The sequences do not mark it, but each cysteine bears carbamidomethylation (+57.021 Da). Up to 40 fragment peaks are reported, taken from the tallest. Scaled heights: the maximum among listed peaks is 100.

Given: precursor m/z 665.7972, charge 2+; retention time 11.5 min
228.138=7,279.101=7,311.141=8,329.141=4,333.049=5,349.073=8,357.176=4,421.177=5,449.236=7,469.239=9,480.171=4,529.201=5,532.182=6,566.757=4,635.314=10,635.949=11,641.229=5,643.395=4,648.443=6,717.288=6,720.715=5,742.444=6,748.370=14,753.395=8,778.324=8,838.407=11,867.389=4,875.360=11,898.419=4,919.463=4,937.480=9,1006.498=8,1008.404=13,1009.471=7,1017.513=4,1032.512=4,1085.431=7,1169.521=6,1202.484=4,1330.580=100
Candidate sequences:
1) YDDVNRYEEK 90%
Molecular formula: C57H83N15O22 | Monoisotopic mass: 1329.5837 Da | Intensity explained: 11% | Bonds covered: 3 of 9
Explained peaks:
838.407	y6+
937.480	y7+
469.239	y7++
279.101	b2+
919.463	y7-H2O+

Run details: Organism of origin: Triticum aestivum. Conditions of this sample: strain: Kazanskaya Yubileinaya; material: root tips; extract: water-soluble proteins, in-gel trypsin digest of excised gel band. The digestion used trypsin. MS/MS acquired on timsTOF Pro 2.